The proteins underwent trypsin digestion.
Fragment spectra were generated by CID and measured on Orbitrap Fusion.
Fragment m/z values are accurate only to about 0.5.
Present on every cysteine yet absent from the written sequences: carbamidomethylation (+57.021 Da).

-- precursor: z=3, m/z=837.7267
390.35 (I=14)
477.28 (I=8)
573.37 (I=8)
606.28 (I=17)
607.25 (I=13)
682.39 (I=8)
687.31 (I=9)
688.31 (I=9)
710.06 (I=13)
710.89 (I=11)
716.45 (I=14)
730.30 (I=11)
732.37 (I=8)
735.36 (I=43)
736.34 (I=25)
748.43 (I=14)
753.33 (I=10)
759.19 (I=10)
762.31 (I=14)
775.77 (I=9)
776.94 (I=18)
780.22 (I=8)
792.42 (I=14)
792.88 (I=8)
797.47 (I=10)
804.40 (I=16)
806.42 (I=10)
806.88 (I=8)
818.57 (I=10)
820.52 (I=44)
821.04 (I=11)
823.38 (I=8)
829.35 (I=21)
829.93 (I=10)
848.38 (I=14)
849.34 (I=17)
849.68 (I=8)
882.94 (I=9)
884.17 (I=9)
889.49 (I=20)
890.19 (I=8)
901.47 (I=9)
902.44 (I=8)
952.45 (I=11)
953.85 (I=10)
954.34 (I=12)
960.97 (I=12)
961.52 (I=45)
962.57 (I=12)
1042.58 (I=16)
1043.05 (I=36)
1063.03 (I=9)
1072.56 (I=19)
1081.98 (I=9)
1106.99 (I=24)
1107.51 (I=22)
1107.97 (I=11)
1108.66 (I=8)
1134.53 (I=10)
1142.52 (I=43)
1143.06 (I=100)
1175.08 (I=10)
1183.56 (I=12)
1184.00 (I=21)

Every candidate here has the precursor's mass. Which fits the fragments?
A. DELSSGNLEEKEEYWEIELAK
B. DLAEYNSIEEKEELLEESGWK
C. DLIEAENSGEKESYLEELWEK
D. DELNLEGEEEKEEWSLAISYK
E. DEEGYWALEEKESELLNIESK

B - DLAEYNSIEEKEELLEESGWK.

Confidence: near certain, 99%
Fragment assignments: 390.35 is y3, 477.28 is y4, 606.28 is y5, 735.36 is y6, 848.38 is y7, 961.52 is y8, 1106.99 is y18^2+, 1142.52 is y19^2+, 775.77 is b13^2+, 1072.56 is y9-H2O, 823.38 is b14-H2O^2+, 736.34 is y6 isotope, 962.57 is y8 isotope